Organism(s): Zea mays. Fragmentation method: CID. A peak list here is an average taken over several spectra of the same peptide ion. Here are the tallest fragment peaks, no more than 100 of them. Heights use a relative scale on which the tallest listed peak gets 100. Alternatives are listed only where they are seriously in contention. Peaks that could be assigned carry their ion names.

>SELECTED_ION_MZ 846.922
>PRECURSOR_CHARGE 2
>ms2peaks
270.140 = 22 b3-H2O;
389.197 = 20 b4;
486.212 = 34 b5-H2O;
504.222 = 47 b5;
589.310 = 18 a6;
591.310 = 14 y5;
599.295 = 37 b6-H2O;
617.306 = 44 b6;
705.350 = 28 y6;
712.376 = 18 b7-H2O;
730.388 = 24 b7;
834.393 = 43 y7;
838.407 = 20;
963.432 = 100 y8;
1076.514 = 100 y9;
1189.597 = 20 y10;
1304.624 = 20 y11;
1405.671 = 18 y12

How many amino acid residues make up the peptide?
15 residues.

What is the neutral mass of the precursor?
From (m/z − 1.00728) × 2 we get 1691.829 Da.

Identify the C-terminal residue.
K, that is, lysine.

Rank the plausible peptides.
1) STVTDILEENMEAIK (99%)

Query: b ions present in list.
b4, b5, b6 and b7.

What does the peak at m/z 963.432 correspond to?
Peak at m/z 963.432, assigned y8: the last 8 residues (EENMEAIK), charge 1+.

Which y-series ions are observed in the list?
y5, y6, y7, y8, y9, y10, y11 and y12.